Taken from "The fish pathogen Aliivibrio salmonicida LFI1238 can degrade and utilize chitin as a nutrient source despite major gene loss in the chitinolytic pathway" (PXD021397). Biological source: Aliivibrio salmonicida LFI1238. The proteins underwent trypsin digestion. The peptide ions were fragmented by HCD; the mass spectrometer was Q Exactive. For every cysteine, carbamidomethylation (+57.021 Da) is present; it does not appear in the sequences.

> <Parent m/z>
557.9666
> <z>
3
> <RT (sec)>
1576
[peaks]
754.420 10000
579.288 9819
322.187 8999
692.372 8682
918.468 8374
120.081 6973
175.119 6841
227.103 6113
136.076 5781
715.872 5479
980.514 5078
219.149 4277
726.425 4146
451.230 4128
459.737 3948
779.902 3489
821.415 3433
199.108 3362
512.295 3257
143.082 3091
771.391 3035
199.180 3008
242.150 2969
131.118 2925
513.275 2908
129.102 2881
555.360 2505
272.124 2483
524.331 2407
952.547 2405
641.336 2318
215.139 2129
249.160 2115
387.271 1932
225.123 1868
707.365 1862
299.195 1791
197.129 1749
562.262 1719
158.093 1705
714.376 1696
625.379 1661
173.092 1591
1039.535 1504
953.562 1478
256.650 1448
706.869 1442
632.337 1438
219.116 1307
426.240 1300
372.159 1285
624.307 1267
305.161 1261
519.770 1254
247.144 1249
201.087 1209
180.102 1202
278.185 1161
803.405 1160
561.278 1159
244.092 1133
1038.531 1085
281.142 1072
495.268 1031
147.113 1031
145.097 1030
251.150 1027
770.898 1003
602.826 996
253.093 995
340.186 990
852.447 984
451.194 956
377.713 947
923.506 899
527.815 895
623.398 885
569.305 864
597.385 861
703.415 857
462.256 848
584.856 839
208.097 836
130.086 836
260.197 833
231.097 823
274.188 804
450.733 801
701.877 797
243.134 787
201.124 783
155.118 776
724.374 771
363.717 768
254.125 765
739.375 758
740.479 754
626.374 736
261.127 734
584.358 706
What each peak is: b6 754.420, y4 579.288, y2 322.187, y5 692.372, y7 918.468, imm. F 120.081, y1 175.119, EP internal 227.103, y11^2+ 715.872, b8 980.514, a6 726.425, y3 451.230, y7^2+ 459.737, y12^2+ 779.902, y6 821.415, EP-28 internal 199.108, b4 512.295, y12-17^2+ 771.391, b2 242.150, NRLE internal 513.275, LE-28 internal 215.139, b2-17 225.123, y11-17^2+ 707.365, y4-17 562.262, y1-17 158.093, b5 625.379, b4^2+ 256.650, y11-18^2+ 706.869, b7^2+ 426.240, y2-17 305.161, y6-18 803.405, y4-18 561.278, y4-18^2+ 281.142, b4-17 495.268, y12-18^2+ 770.898, LEP internal 340.186, b6^2+ 377.713, a5 597.385, y7-18^2+ 450.733, LE internal 243.134
Sequence: LQNRLEPEIQEFR
Estimated confidence: 99%
Mods: none | Elemental formula: C73H118N22O23 | Share of listed intensity explained: 61% | Bond coverage: 11 of 12 | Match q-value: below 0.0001 | Protein: Heme uptake and utilization protein HuvZ (huvZ, B6EN22) | Organism: Aliivibrio salmonicida | Stretches of unproven order: N3-R4